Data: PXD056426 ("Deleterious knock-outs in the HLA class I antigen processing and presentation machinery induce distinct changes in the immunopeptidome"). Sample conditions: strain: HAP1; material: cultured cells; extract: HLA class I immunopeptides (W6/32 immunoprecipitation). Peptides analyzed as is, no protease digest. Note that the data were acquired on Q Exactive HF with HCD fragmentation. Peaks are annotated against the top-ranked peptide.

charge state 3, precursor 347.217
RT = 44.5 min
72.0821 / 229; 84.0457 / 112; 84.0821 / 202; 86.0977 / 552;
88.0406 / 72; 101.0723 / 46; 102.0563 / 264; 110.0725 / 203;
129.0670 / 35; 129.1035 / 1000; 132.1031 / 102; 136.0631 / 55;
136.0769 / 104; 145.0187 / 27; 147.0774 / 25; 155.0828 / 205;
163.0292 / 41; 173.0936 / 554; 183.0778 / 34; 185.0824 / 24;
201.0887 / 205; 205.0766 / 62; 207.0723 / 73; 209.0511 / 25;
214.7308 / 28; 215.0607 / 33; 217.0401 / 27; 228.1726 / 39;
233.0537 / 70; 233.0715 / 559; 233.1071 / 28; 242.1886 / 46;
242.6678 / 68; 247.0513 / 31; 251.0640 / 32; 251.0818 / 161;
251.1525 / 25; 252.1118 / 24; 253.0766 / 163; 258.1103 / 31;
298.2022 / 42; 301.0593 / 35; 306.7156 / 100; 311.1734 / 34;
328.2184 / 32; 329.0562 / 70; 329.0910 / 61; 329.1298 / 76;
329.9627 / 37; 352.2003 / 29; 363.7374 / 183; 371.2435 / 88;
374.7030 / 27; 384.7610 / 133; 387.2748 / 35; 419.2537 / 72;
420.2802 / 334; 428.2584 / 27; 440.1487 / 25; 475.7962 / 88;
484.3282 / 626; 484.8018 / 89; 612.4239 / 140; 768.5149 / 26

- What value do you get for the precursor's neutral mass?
  The m/z less the proton mass (1.00728), all multiplied by 3, is 1038.629 Da.

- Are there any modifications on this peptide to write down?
  No, none.

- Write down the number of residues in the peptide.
  It contains 10 residues.

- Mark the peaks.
  * 132.1031 = y1
* 387.2748 = y3
* 484.3282 = y4
* 242.6678 = y4++
* 612.4239 = y5
* 306.7156 = y5++
* 768.5149 = y7
* 384.7610 = y7++
* 420.2802 = y8++
* 484.8018 = y9++
* 201.0887 = b2
* 298.2022 = y5-NH3++
* 475.7962 = y9-H2O++
* 183.0778 = b2-H2O
* 173.0936 = a2
* 101.0723 = int AG-CO
* 129.0670 = int AG
* 228.1726 = int VK
* 258.1103 = int EAG
* 72.0821 = Imm-V
* 84.0457 = Imm-E-H2O
* 84.0821 = Imm-K-NH3
* 86.0977 = Imm-L/I
* 102.0563 = Imm-E

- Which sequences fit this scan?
  AEAGVKPVRL (prob. 0.99)

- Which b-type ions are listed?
  b2.